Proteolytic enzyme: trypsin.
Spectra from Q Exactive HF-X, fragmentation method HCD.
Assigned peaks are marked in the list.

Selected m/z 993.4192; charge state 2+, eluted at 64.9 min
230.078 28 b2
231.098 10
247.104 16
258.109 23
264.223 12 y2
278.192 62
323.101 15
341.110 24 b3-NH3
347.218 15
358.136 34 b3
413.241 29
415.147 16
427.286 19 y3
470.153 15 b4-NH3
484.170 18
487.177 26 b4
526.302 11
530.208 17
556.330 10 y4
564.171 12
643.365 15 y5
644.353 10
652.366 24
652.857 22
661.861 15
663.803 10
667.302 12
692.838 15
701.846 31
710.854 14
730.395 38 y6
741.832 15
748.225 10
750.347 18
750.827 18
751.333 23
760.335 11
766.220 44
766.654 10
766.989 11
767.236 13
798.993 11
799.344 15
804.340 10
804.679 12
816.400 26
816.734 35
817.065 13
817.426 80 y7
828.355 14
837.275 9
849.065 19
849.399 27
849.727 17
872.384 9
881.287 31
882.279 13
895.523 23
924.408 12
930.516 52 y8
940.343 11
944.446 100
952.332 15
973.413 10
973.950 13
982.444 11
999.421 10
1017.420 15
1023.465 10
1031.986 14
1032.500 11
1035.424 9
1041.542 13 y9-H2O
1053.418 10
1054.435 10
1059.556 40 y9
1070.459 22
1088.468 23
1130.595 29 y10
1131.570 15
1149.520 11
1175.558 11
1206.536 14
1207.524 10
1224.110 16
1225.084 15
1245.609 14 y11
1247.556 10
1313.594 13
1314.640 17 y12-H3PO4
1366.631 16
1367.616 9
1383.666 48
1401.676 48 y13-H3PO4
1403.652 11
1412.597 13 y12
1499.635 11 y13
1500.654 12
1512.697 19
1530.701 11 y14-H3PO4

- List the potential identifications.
  DNQESS[Phospho]DAELSSSEYIK[Label:2H(4)] - highly likely; or DNQES[Phospho]SDAELSSSEYIK[Label:2H(4)] - less likely
Same sequence; the site is what is uncertain.

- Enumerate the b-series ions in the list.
  b2, b3 and b4.